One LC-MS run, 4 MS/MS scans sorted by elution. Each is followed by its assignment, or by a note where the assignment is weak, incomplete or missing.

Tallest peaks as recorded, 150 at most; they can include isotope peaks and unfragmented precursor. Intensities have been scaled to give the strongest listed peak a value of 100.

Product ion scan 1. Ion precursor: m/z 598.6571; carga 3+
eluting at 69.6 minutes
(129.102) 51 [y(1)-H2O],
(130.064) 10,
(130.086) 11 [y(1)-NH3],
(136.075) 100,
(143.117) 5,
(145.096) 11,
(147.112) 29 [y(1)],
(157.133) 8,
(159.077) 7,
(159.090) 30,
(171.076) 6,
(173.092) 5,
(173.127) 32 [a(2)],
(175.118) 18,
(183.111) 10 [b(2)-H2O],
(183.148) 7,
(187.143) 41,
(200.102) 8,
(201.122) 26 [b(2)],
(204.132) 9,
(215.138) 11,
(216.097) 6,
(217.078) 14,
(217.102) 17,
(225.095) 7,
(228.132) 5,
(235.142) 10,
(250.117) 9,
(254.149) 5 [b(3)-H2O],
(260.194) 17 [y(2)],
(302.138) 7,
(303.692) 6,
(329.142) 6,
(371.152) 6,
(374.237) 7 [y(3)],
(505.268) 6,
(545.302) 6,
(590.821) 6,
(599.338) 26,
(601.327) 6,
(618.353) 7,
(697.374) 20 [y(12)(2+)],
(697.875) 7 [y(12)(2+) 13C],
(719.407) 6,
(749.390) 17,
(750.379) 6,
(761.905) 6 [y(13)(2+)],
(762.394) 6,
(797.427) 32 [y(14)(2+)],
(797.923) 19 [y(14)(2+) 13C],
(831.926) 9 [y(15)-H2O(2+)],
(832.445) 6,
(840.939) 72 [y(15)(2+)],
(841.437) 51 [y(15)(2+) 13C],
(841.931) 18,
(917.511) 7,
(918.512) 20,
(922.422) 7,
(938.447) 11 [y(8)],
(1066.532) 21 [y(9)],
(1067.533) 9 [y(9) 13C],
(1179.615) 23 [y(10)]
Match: ISAETIIKEQGLDNLK and a sodium ion in place of a proton (+21.982 Da), position not fixed by the fragments (prob. 90%)

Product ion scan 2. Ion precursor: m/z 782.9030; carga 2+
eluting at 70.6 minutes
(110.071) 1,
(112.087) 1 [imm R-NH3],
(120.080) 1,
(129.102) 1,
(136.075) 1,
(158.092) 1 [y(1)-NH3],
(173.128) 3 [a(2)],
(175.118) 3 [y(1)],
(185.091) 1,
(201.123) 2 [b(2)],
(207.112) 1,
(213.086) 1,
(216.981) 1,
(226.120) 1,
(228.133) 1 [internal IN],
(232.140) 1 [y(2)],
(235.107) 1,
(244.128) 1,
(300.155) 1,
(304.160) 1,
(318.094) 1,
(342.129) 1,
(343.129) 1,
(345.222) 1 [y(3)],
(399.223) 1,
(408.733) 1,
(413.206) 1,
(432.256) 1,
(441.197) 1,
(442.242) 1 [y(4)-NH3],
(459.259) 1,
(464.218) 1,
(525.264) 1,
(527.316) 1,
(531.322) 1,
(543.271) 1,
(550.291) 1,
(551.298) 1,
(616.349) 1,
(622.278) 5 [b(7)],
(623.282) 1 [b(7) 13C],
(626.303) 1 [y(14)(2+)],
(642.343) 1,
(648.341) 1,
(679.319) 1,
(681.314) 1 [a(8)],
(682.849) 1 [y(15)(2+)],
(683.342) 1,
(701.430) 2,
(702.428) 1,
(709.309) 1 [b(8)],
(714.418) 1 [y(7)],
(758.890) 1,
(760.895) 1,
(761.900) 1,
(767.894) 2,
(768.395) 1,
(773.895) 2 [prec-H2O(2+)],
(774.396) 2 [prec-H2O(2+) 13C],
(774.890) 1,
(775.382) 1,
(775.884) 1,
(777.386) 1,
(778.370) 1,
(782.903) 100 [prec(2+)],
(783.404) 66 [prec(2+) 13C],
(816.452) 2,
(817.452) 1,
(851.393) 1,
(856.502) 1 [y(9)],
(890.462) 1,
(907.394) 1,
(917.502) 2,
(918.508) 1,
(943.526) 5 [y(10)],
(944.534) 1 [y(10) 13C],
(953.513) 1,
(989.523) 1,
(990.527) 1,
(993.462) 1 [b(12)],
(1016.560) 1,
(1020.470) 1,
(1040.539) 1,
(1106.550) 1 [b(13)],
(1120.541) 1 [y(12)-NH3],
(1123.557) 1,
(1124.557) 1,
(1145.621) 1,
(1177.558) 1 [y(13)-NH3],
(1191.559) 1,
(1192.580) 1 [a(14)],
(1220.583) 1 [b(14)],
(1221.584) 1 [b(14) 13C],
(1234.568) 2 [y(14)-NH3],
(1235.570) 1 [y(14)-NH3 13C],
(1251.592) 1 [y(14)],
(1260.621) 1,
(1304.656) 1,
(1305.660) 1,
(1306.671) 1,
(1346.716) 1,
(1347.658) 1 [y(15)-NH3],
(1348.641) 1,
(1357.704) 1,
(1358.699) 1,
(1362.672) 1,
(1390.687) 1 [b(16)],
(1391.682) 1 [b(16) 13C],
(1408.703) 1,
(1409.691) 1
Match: SIIGGGDSAAAAINLGR plus a sodium ion in place of a proton (+21.982 Da), site not determined (prob. 90%)

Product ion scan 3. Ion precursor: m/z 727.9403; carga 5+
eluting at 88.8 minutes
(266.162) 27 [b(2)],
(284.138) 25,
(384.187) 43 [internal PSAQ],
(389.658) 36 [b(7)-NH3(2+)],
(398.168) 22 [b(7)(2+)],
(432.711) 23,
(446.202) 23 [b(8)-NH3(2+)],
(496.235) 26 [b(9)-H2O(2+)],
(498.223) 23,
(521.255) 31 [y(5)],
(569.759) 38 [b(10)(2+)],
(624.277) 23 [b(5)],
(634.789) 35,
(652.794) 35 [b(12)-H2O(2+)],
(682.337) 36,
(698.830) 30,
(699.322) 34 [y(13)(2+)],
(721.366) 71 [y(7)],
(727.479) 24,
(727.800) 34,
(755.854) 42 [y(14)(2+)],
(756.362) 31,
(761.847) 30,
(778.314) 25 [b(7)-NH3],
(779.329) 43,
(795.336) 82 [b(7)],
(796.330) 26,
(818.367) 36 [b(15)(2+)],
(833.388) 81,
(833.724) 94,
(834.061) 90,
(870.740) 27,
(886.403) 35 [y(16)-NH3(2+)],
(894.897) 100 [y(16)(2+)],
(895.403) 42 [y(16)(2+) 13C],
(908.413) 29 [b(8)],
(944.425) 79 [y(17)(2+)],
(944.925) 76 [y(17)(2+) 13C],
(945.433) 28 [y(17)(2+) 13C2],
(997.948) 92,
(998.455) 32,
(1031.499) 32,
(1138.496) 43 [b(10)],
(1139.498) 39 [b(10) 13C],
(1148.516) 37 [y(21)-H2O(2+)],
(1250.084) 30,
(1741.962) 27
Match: HKNEDGNLTEPSAQNLVYDLEPNANLSLTTDGK plus a calcium ion in place of two protons (+37.947 Da), site not determined (prob. 40%); anything else (prob. 60%)

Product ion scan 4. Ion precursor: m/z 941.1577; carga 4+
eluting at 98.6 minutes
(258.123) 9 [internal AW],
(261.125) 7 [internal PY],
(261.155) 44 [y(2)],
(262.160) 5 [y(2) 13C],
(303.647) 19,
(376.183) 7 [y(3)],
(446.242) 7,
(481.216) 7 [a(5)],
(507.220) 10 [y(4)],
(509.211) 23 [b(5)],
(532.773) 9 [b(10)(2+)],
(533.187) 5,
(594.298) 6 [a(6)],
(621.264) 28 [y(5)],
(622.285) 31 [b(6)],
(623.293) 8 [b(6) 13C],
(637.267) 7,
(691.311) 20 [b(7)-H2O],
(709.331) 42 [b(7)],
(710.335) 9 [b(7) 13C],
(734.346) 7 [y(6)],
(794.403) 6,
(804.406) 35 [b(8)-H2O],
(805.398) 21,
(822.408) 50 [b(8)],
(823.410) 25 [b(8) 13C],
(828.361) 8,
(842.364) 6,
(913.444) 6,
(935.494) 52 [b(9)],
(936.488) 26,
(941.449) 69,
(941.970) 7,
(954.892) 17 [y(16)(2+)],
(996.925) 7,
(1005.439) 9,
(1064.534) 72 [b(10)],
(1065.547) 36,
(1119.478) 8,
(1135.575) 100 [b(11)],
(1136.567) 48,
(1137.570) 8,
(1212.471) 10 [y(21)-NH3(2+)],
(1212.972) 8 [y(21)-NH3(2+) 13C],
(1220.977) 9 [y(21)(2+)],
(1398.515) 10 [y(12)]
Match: AANDHLSILEAWSDNDTPYLHDDGDN(+0.98)M(+15.99)INMDNK (prob. 80%); anything else (prob. 20%)

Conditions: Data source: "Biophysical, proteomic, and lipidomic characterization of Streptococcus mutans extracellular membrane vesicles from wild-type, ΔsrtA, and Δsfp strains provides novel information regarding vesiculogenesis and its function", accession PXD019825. Sample organism: Streptococcus mutans serotype C. Streptococcus mutans wild type and deletion mutants of sortase A and the 4'-phosphopantetheinyl transferase Sfp were compared. These runs are the proteomes of cytoplasmic membrane preparations from each strain. The design tests how the gene deletions change the membrane proteome. Sample conditions: material: cytoplasmic membrane; medium: Terleckyj defined medium; genotype: srtA deletion. Protease for the digest: trypsin. For these measurements the instrument was Q Exactive HF.